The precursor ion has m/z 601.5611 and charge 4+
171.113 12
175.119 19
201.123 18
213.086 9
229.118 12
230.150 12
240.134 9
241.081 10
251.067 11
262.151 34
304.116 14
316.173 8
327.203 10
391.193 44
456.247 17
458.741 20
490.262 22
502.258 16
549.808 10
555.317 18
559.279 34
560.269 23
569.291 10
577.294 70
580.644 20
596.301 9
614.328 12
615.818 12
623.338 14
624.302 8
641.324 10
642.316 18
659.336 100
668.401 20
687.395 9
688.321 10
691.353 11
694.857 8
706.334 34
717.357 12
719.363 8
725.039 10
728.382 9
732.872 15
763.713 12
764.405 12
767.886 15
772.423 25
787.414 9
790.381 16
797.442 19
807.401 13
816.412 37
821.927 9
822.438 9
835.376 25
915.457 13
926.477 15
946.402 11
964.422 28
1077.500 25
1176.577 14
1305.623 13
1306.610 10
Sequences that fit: {"TKESNVLPTKEVIEEESVESR": "confident"}
Monoisotopic mass: 2402.2177 Da
Mass error: -1.0 ppm
Share of listed intensity explained: 67%
Bond coverage: 17 of 20
Source protein: Thypedin (PMEA_00033909, A0AAU9XYD0)
Protein positions: 142-162
Precursor neutral mass: 2402.215 Da
Annotated peaks: 175.119 [y_1] | 262.151 [y_2] | 391.193 [y_3] | 490.262 [y_4] | 577.294 [y_5] | 706.334 [y_6] | 835.376 [y_7] | 964.422 [y_8] | 1077.500 [y_9] | 1176.577 [y_10] | 1305.623 [y_11] | 717.357 [y_12^2] | 767.886 [y_13^2] | 816.412 [y_14^2] | 230.150 [b_2] | 560.269 [b_5] | 659.336 [b_6] | 772.423 [b_7] | 549.808 [b_10^2] | 614.328 [b_11^2] | 559.279 [y_5-H2O] | 688.321 [y_6-H2O] | 946.402 [y_8-H2O] | 807.401 [y_14-H2O^2] | 641.324 [b_6-H2O] | 642.316 [b_6-NH3] | 201.123 [internal EV-CO] | 229.118 [internal EV] | 327.203 [internal NVL] | 456.247 [internal PTKE] | 555.317 [internal PTKEV] | 668.401 [internal PTKEVI]

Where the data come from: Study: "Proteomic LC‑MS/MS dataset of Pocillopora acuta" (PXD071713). Sampled organism(s): Pocillopora acuta. Enzyme used for proteolysis: trypsin. The peptide ions were fragmented by HCD; the mass spectrometer was Q Exactive HF.